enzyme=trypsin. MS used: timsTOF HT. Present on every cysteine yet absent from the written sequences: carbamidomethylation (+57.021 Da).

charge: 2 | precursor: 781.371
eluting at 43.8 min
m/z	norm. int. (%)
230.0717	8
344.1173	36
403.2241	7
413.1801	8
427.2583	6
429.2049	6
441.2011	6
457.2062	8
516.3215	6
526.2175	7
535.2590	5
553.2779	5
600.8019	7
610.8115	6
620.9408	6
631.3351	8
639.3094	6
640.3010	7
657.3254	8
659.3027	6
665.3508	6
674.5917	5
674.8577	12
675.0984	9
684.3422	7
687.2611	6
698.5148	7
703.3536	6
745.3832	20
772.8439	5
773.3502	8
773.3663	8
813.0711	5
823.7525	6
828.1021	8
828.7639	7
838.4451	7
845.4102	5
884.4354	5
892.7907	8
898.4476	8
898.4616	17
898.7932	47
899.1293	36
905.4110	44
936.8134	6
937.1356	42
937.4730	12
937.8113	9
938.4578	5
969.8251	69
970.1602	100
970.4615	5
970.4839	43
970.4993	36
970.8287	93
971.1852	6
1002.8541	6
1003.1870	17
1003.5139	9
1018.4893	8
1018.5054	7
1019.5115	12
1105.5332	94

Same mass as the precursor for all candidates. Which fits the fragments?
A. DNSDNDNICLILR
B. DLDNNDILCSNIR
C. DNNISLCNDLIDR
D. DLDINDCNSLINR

Choose C, DNNISLCNDLIDR.

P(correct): 0.99
Explained peaks:
403.2241 → y3
516.3215 → y4
631.3351 → y5
745.3832 → y6
905.4110 → y7
1018.5054 → y8
1105.5332 → y9
553.2779 → y9^2
344.1173 → b3
457.2062 → b4
657.3254 → b6
600.8019 → y10-H2O^2
526.2175 → b5-H2O
639.3094 → b6-H2O
640.3010 → b6-NH3
772.8439 → prec-NH3^2
773.3502 → prec-NH3^2+i